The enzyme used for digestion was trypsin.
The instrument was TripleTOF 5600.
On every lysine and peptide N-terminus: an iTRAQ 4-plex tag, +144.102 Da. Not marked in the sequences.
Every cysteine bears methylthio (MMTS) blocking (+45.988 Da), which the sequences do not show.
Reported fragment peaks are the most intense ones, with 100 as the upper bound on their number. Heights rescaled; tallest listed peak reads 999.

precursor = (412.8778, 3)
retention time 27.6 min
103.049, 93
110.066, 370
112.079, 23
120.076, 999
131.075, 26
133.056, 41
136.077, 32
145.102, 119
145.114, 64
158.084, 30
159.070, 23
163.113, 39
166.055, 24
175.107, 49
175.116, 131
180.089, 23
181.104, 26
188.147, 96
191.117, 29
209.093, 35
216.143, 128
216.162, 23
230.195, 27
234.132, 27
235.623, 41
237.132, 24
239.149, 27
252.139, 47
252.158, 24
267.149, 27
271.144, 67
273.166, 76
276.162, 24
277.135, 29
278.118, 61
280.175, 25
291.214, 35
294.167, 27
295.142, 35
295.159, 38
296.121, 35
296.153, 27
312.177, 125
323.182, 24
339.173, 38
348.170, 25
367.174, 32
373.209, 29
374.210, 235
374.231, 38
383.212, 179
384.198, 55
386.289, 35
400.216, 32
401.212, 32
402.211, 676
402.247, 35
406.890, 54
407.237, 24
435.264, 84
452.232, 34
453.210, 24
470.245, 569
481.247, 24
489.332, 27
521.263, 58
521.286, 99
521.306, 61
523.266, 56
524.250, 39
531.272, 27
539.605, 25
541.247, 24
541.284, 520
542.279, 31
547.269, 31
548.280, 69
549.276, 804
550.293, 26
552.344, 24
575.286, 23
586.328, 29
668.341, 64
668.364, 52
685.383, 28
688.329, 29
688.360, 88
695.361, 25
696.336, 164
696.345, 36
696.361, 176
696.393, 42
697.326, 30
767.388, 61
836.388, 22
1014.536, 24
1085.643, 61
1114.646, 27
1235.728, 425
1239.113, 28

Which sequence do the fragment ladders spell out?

Precursor m/z 412.8778, charge 3+, neutral mass 1235.612 Da.

y series from the C-terminal end, starting value H2O + H+ (19.018):
y1 175.116: +156.098 = R
y2 312.177: +137.061 = H
y3 383.212: +71.035 = A
y4 470.245: +87.033 = S
y5 541.284: +71.039 = A
y6 688.360: +147.076 = F
Delta mass, final y ion to intact peptide (MH+): 548.26 = an unassigned stretch

From the N-terminus, the b series, with one proton (1.007) as its origin:
b1 216.143: +215.136 = A with the terminal +144.10
b2 273.166: +57.023 = G
b3 402.211: +129.045 = E
b4 549.276: +147.065 = F
b5 696.345: +147.069 = F
b6 767.388: +71.043 = A

AGEFFASAHR is the matched peptide, and its calculated mass is 1235.617 Da.

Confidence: 99%
Annotation: 549.276: b4; 402.211: b3; 470.245: y4; 541.284: y5; 374.210: a3; 383.212: y3; 175.116: y1; 216.143: b1; 312.177: y2; 688.360: y6; 273.166: b2; 271.144: y5²⁺; 767.388: b6; 523.266: y5-H2O; 384.198: b3-H2O; 235.623: y4²⁺; 524.250: y5-NH3; 696.345: b5; 295.142: internal FF; 452.232: y4-H2O; 294.167: y2-H2O; 267.149: internal FF-CO; 531.272: b4-H2O; 453.210: internal FFAS